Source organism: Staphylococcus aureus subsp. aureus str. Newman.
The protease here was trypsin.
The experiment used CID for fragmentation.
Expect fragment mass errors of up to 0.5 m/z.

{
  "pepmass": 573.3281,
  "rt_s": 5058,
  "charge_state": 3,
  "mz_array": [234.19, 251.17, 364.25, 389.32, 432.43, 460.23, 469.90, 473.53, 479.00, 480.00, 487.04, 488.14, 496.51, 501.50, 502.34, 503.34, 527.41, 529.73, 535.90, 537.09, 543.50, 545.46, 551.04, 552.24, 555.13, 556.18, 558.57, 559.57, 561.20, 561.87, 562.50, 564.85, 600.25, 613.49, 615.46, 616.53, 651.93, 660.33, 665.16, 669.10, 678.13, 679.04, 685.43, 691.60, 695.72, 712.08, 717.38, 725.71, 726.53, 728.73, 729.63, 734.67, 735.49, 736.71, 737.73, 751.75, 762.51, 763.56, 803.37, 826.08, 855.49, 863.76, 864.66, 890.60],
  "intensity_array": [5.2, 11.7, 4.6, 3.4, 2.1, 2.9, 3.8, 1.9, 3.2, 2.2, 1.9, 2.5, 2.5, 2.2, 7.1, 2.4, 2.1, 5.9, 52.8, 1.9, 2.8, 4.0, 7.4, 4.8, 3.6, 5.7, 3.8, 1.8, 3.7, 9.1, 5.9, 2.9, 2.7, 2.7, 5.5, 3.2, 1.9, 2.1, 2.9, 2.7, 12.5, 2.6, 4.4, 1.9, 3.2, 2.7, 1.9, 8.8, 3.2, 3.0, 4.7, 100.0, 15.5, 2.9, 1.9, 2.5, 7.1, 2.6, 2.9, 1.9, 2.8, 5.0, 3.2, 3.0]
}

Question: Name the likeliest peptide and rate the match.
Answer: IHLESFQTFLINKK
P(correct): 99%

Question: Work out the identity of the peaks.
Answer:
b2: 251.17
b3: 364.25
y3: 389.32
y7^2: 432.43
y4: 502.34
y4 iso1: 503.34
y13^3: 535.90
y10^2: 613.49
y5: 615.46
y11^2: 678.13
y12-H2O^2: 725.71
y12^2: 734.67
y6: 762.51
y6 iso1: 763.56
b7: 855.49

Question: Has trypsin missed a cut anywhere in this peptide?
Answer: The count is 1, after K13.

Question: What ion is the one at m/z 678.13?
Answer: The identity of the m/z 678.13 peak is y11^2: the last 11 residues (ESFQTFLINKK), charge 2+.